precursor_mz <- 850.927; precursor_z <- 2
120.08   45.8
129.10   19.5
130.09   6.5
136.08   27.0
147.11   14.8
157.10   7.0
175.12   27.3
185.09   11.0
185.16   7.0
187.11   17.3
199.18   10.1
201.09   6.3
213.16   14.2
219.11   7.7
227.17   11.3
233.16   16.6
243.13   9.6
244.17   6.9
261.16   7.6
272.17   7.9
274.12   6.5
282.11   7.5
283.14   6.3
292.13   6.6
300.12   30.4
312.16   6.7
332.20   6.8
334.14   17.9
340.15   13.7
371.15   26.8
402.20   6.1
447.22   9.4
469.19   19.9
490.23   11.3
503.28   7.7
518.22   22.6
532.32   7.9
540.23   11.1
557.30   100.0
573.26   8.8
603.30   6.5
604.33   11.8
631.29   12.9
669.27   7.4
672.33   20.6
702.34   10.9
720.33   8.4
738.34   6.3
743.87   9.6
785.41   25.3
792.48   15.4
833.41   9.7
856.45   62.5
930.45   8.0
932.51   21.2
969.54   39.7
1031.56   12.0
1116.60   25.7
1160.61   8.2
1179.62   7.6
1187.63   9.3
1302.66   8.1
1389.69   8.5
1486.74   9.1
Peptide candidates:
1. DVPSDAFIALDPLGDR - 99%
Mods: none; Theoretical neutral mass: 1699.8417 Da; Explained intensity: 58%; Backbone bonds with an ion: 11 of 15; Source protein: DAB adaptor protein 2 (DAB2, F1N371); Residues: 629-644; Neutral mass: 1699.839 Da; Residues whose order the peaks leave open: D1-V2, P12-D15
Matched peaks:
120.08   45.8 "F immonium"
129.10   19.5 "unknown"
130.09   6.5 "unknown"
136.08   27.0 "unknown"
147.11   14.8 "unknown"
157.10   7.0 "int PS-CO"
175.12   27.3 "y1"
185.09   11.0 "int PS"
185.16   7.0 "unknown"
187.11   17.3 "a2"
199.18   10.1 "unknown"
201.09   6.3 "unknown"
213.16   14.2 "unknown"
219.11   7.7 "int AF"
227.17   11.3 "unknown"
233.16   16.6 "int FI-CO"
243.13   9.6 "unknown"
244.17   6.9 "unknown"
261.16   7.6 "int FI"
272.17   7.9 "unknown"
274.12   6.5 "unknown"
282.11   7.5 "int PSD-H2O"
283.14   6.3 "unknown"
292.13   6.6 "unknown"
300.12   30.4 "int PSD"
312.16   6.7 "b3"
332.20   6.8 "int AFI"
334.14   17.9 "int DAF"
340.15   13.7 "unknown"
371.15   26.8 "int PSDA"
402.20   6.1 "unknown"
447.22   9.4 "int DAFI"
469.19   19.9 "unknown"
490.23   11.3 "unknown"
503.28   7.7 "unknown"
518.22   22.6 "unknown"
532.32   7.9 "unknown"
540.23   11.1 "unknown"
557.30   100.0 "y5"
573.26   8.8 "unknown"
603.30   6.5 "unknown"
604.33   11.8 "unknown"
631.29   12.9 "unknown"
669.27   7.4 "unknown"
672.33   20.6 "y6"
702.34   10.9 "unknown"
720.33   8.4 "unknown"
738.34   6.3 "unknown"
743.87   9.6 "y14++"
785.41   25.3 "y7"
792.48   15.4 "unknown"
833.41   9.7 "unknown"
856.45   62.5 "y8"
930.45   8.0 "unknown"
932.51   21.2 "unknown"
969.54   39.7 "y9"
1031.56   12.0 "unknown"
1116.60   25.7 "y10"
1160.61   8.2 "unknown"
1179.62   7.6 "unknown"
1187.63   9.3 "y11"
1302.66   8.1 "y12"
1389.69   8.5 "y13"
1486.74   9.1 "y14"

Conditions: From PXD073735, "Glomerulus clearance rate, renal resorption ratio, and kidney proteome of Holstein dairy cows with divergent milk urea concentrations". The sample was sourced from Bos taurus. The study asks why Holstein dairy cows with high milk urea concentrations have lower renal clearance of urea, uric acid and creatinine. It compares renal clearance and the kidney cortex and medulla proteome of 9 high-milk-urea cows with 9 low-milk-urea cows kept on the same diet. Sample details: strain: German Holstein; material: kidney cortex and medulla; medium: total mixed ration, 15% crude protein. Digestion protease: trypsin. Instrument for these spectra: Q Exactive HF.